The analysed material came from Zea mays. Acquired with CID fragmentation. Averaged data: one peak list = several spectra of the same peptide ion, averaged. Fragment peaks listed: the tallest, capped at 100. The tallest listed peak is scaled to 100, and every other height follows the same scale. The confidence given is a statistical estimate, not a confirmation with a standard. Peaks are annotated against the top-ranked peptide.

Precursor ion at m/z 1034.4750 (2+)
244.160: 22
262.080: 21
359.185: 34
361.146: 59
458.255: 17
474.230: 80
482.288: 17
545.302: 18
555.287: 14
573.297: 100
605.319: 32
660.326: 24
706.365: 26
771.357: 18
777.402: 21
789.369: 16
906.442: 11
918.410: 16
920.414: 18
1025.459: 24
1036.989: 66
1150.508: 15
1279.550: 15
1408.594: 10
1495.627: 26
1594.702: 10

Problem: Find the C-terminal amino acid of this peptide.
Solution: Lysine (K).

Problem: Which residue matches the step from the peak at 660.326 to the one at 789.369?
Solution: The residue matching the gap of 129.043 is glutamate (E), residue mass 129.043.

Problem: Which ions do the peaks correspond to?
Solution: 244.160 y2 +PK; 359.185 y3 +D; 458.255 y4 +V; 605.319 y5 +F; 706.365 y6 +T; 777.402 y7 +A; 906.442 y8 +E; 1150.508 y10 +DE; 1279.550 y11 +E; 1408.594 y12 +E; 1495.627 y13 +S; 262.080 b2 +TC(cam); 361.146 b3 +V; 474.230 b4 +L; 573.297 b5 +V; 660.326 b6 +S; 789.369 b7 +E; 918.410 b8 +E; 555.287 b5-H2O; 771.357 b7-H2O; 545.302 a5; 1025.459 prec-H2O++

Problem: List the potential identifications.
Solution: TC(cam)VLVSEEDEEATFVDPK
Match probability: 99%